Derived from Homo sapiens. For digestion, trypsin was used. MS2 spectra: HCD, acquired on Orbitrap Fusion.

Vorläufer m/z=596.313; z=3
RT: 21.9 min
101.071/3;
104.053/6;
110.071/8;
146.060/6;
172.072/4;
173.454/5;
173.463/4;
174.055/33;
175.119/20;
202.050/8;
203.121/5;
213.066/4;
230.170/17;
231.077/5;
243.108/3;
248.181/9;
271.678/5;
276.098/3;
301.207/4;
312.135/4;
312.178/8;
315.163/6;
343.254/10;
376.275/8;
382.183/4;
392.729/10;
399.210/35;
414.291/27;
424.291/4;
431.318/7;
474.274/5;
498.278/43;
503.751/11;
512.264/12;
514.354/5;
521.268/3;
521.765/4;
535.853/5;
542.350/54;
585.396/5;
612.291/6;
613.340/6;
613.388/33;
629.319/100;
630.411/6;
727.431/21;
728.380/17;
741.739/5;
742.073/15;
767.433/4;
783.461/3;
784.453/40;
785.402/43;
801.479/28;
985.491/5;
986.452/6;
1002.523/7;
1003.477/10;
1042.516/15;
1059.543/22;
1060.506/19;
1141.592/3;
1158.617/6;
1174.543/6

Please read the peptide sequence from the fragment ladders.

Precursor m/z 596.313 at 3+ works out to 1785.917 Da neutral mass.

y series from the C-terminal end, starting value H2O + H+ (19.018):
y1 175.119: +156.101 = R
y2 312.178: +137.059 = H
y3 399.210: +87.032 = S
y4 498.278: +99.068 = V
y5 629.319: +131.041 = M
y6 728.380: +99.061 = V
y7 785.402: +57.022 = G
y? 1003.477: +218.075 = possibly A + M(+15.99), or M + S
y? 1060.506: +57.029 = G
y? 1174.543: +114.037 = N
Taking the last y ion from MH+ leaves 612.38 = residues left unassigned

Take a proton (1.007) as the start and read the b series from the N-terminus:
b1 343.254: +342.247 = L/I with the terminal +229.16
b2 414.291: +71.037 = A
b3 542.350: +128.059 = Q
b4 613.388: +71.038 = A
b5 727.431: +114.043 = N
b6 784.453: +57.022 = G
b? 1002.523: +218.070 = possibly A + M(+15.99), or M + S
b? 1059.543: +57.020 = G
b? 1158.617: +99.074 = V

These singly charged ions give only part of the sequence: [TMT6plex]-LAQANG[gap 218.070]GVMVSHR. L stands for leucine or isoleucine, which have the same mass.

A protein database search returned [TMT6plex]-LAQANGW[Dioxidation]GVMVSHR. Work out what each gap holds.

- W[Dioxidation]: calculated 218.069, observed 218.070
Its calculated mass is 1785.915 Da, and the precursor gives 1785.917.

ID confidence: 90%
Fragment annotation:
ion	m/z
Q immonium	101.071
M immonium	104.053
H immonium	110.071
int. NG	172.072
y1+	175.119
tag ion	230.170
int. ANG	243.108
int. GW[Dioxidation]	276.098
y2+	312.178
y5++	315.163
b1+	343.254
y3-NH3+	382.183
y3+	399.210
b2+	414.291
y4+	498.278
a3+	514.354
b3+	542.350
a4+	585.396
y5-NH3+	612.291
b4+	613.388
y5+	629.319
b5+	727.431
y6+	728.380
b6+	784.453
y7+	785.402
b7-NH3+	985.491
y8-NH3+	986.452
b7+	1002.523
y8+	1003.477
b8-NH3+	1042.516
b8+	1059.543
y9+	1060.506
b9-NH3+	1141.592
b9+	1158.617
y10+	1174.543